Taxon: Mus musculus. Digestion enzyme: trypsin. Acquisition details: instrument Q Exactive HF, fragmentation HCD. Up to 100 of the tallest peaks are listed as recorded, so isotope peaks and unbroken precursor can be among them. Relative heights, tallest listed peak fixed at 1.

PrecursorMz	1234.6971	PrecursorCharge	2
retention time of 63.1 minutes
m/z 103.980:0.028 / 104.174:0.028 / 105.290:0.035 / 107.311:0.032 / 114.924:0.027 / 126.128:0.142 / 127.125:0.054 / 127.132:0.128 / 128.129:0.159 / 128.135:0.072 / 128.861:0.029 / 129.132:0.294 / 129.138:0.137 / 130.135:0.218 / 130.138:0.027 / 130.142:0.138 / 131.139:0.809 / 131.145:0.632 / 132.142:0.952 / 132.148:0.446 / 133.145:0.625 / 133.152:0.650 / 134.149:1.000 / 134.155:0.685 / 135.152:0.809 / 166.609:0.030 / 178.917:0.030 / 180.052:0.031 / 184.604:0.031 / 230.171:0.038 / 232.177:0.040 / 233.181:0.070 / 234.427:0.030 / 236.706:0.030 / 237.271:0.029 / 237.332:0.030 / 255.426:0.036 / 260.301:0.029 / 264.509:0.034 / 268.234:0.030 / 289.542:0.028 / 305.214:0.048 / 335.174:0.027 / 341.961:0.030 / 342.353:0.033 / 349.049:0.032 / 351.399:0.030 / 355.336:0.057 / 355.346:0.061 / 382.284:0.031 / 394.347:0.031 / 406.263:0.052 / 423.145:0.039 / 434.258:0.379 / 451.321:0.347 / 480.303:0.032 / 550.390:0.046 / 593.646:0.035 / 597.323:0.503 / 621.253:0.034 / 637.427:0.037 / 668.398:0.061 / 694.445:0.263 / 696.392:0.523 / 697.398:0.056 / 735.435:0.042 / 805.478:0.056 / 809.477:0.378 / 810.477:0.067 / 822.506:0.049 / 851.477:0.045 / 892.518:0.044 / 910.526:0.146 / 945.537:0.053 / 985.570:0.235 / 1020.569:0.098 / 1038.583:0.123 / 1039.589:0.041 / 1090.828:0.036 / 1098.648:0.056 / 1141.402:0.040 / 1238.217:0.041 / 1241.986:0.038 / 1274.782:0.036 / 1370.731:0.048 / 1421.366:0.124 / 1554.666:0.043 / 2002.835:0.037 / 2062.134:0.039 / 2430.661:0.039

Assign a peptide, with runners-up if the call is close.
[+304.2071]-EYVLTQQGFIYQGSVK[+304.2071]
ID confidence: high
Competing matches: none

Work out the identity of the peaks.
126.128 is reporter ion, 127.125 is reporter ion, 127.132 is reporter ion, 128.129 is reporter ion, 128.135 is reporter ion, 129.132 is reporter ion, 129.138 is reporter ion, 130.135 is reporter ion, 130.138 is reporter ion, 130.142 is reporter ion, 131.139 is reporter ion, 131.145 is reporter ion, 132.142 is reporter ion, 132.148 is reporter ion, 133.145 is reporter ion, 133.152 is reporter ion, 134.149 is reporter ion, 134.155 is reporter ion, 135.152 is reporter ion, 305.214 is intact tag, 406.263 is a1, 434.258 is b1, 451.321 is y1, 550.390 is y2, 597.323 is b2, 637.427 is y3, 668.398 is a3, 694.445 is y4, 696.392 is b3, 697.398 is b3 isotope, 805.478 is y5-NH3, 809.477 is b4, 810.477 is b4 isotope, 822.506 is y5, 892.518 is b5-H2O, 910.526 is b5, 985.570 is y6, 1020.569 is b6-H2O, 1038.583 is b6, 1039.589 is b6 isotope, 1098.648 is y7, 1370.731 is b9

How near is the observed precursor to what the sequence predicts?
Error in ppm: +7.6 (calculated m/z 1234.6877).

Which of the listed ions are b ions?
b1, b2, b3, b4, b5, b6 and b9.